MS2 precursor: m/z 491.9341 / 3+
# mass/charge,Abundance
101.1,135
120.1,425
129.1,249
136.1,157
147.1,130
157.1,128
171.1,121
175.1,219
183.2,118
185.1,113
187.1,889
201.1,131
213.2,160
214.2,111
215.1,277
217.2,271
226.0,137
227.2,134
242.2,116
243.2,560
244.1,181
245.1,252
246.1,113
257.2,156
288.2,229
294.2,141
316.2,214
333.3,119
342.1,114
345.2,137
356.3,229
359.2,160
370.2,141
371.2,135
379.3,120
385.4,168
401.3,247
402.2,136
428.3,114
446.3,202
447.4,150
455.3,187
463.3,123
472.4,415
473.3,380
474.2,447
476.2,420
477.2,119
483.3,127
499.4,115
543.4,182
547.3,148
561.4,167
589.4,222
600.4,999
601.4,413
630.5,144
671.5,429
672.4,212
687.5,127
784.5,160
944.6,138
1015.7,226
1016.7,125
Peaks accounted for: 175.1 y1, 288.2 y2, 401.3 y3, 472.4 y4, 543.4 y5, 600.4 y6, 671.5 y7, 784.5 y8, 944.6 y9, 1015.7 y10, 630.5 y12²⁺, 215.1 b2, 157.1 y1-H2O, 294.2 b3-H2O, 187.1 a2, 120.1 imm F, 601.4 y6 M+1, 672.4 y7 M+1, 1016.7 y10 M+1
Hits:
1) DVPFAC(+57.02)LAGAALLR, firm, 99%
PTMs: carbamidomethylation on C6; Molecular formula: C66H108N18O18S; Calculated monoisotopic mass: 1472.7810 Da; Matched intensity: 43%; Bonds covered: 11 of 13; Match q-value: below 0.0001; Taxon: Toxoplasma gondii; Stretches of unproven order: D1-V2, P3-F4

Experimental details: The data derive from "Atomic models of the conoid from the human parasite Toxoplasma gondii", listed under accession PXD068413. Sample species: Toxoplasma gondii. Digestion protease: trypsin. Instrument | Orbitrap Eclipse. Expect fragment mass errors of up to 0.5 m/z.